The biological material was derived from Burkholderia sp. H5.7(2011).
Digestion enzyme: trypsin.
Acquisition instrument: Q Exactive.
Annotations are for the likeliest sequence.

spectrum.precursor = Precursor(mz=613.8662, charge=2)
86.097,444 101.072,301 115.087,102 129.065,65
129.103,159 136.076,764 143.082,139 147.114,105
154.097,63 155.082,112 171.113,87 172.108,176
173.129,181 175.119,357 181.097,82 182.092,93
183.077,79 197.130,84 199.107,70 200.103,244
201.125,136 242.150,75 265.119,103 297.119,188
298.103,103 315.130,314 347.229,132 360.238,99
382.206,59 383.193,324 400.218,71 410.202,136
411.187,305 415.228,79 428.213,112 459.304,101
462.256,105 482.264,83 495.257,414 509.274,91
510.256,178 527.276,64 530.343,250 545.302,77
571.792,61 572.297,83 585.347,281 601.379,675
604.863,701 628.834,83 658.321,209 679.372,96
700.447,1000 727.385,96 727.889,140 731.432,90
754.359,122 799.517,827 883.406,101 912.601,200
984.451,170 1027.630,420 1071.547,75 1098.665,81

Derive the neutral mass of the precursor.
Evaluating 2 × (m/z − 1.00728) gives 1225.718 Da.

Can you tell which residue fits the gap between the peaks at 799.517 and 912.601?
The step is 113.084; leucine or isoleucine (L/I) has residue mass 113.084 and matches it.

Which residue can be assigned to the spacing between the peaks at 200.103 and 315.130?
Gap: 115.027 | Match: aspartate (D) | Residue mass: 115.027

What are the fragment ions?
175.119: y1, 360.238: y3, 459.304: y4, 530.343: y5, 601.379: y6, 700.447: y7, 799.517: y8, 912.601: y9, 1027.630: y10, 1098.665: y11, 200.103: b2, 315.130: b3, 428.213: b4, 182.092: b2-H2O, 183.077: b2-NH3, 297.119: b3-H2O, 298.103: b3-NH3, 410.202: b4-H2O, 411.187: b4-NH3, 509.274: b5-H2O, 510.256: b5-NH3, 679.372: b7-H2O, 101.072: a1, 172.108: a2, 400.218: a4, 604.863: precursor-H2O(2+), 115.087: AA-CO internal, 143.082: AA internal, 171.113: VA internal, 242.150: VAA internal, 86.097: imm. L/I

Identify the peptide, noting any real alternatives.
QADIVVAAVGKR (almost certain)

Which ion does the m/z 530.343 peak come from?
The signal at m/z 530.343 corresponds to y5, namely the last 5 residues (AVGKR), charge 1+.

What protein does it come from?
Bifunctional protein FolD (folD, A0AA88Z3D7, Burkholderia cepacia), residues 201 to 212 (shared; other genes: 1).

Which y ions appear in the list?
y1, y3, y4, y5, y6, y7, y8, y9, y10 and y11.

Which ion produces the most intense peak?
m/z: 700.447 | Ion: y7 | Description: the last 7 residues (VAAVGKR), charge 1+